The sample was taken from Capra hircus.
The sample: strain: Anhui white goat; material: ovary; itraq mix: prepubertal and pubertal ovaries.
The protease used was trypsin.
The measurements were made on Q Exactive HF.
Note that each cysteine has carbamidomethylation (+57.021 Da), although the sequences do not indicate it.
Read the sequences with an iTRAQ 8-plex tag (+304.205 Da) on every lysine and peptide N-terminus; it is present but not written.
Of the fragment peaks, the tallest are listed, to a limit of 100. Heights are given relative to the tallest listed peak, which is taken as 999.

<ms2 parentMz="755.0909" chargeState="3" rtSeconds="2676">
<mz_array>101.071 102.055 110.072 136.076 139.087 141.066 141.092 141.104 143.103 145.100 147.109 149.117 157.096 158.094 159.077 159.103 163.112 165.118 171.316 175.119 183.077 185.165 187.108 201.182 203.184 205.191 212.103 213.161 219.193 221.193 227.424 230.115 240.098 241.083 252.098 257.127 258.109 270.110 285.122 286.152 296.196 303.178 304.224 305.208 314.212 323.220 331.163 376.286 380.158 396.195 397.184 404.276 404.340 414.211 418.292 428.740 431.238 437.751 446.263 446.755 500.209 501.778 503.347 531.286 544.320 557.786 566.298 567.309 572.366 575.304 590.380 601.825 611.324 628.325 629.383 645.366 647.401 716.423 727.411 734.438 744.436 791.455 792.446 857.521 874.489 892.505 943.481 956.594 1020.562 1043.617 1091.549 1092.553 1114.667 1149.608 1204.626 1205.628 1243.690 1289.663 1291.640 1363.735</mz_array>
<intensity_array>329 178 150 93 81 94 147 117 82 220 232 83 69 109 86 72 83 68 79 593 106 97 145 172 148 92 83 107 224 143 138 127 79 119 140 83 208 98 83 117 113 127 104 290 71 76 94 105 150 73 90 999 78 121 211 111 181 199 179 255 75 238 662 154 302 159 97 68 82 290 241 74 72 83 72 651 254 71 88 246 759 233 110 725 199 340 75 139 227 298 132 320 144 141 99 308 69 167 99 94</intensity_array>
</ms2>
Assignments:
- y1 +R, 175.119
- y2 +Q, 303.178
- y3 +Q, 431.238
- y4 +I, 544.320
- y5 +T, 645.366
- y6 +V, 744.436
- y7 +L, 857.521
- y8 +V, 956.594
- y9 +S, 1043.617
- y10 +A, 1114.667
- y11 +E, 1243.690
- b1 +V, 404.276
- b2 +V, 503.347
- b3 +S, 590.380
- b4 +G, 647.401
- b5 +S, 734.438
- b6 +G, 791.455
- b7 +T, 892.505
- b8 +Q, 1020.562
- b9 +E, 1149.608
- y1-NH3, 158.094
- y2-NH3, 286.152
- y3-NH3, 414.211
- y6-NH3, 727.411
- b3-H2O, 572.366
- b4-H2O, 629.383
- b5-H2O, 716.423
- b7-H2O, 874.489
- b11-H2O, 1289.663
- a1, 376.286
- internal GT-H2O, 141.066
- internal GT, 159.077
- internal VL-CO, 185.165
- internal VS, 187.108
- internal TQ-H2O, 212.103
- internal VL, 213.161
- internal TQ, 230.115
- internal QE-H2O, 240.098
- internal QQ, 257.127
- internal QE, 258.109
- internal VSGS, 331.163
- Imm-Q, 101.071
- Imm-E, 102.055
Leading candidate: VVSGSGTQEASVLVTIQQR
Match probability: 0.99
Alternatives: none
Backbone bonds with an ion: 18 of 18 | Precursor neutral mass: 2262.251 Da | Order not shown by the fragments: none